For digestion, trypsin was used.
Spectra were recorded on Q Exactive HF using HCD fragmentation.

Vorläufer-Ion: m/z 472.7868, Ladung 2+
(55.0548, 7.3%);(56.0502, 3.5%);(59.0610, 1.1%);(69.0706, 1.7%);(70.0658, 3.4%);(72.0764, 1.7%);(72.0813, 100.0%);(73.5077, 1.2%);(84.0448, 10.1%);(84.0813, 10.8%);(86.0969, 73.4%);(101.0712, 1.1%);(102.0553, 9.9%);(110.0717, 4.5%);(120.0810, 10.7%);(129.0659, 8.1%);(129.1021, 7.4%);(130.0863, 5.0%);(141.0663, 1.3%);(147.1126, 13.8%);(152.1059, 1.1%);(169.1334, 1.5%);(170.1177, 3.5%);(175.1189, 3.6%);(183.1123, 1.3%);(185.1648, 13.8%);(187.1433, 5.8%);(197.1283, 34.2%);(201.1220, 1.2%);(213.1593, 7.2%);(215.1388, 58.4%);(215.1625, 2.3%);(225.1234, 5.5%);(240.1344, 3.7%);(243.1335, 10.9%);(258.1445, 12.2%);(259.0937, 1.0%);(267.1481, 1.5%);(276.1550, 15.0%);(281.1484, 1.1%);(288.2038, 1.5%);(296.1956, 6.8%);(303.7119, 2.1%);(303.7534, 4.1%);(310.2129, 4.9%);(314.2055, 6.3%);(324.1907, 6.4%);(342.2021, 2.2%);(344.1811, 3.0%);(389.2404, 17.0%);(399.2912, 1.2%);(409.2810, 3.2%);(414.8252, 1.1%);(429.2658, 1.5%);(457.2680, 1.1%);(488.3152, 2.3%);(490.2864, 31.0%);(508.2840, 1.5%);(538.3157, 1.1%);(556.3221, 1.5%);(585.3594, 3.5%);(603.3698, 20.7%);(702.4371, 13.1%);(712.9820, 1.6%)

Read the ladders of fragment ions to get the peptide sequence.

From precursor m/z 472.7868 and charge 2+, the neutral mass comes to 943.559 Da.

y ladder as read from the C-terminus, with water plus a proton (19.018) as the base:
y1 147.1126: +128.0948 = K
y2 276.1550: +129.0424 = E
y3 389.2404: +113.0854 = L/I
y4 490.2864: +101.0460 = T
y5 603.3698: +113.0834 = L/I
y6 702.4371: +99.0673 = V
Whole peptide (MH+) minus the last y ion: 242.13 = a gap, perhaps E + L/I, or K + N

Starting from a proton (1.007), the b series reads from the N-terminus:
b2 243.1335: +242.1262 = a gap, perhaps E + L/I, or K + N
b3 342.2021: +99.0686 = V

That gives [gap 242.1262]VLTLEK; these steps do not settle the rest. Each L may be isoleucine.

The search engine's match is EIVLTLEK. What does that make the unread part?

The gap of 242.1262 is EI, calculated 242.127.
Calculated mass 943.559 Da; observed 943.559 Da.

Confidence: very high, 98%
Fragment assignments:
ion	m/z
immonium V	72.0813
immonium E-H2O	84.0448
immonium K-NH3	84.0813
immonium L/I	86.0969
a1+	102.0553
y1-H2O+	129.1021
y1-NH3+	130.0863
y1+	147.1126
int. IV-CO	185.1648
int. IV	213.1593
a2+	215.1388
b2-H2O+	225.1234
b2+	243.1335
y2-H2O+	258.1445
y2+	276.1550
a3+	314.2055
b3-H2O+	324.1907
b3+	342.2021
int. TLE	344.1811
y3+	389.2404
int. LTLE	457.2680
y4+	490.2864
y5-H2O+	585.3594
y5+	603.3698
y6+	702.4371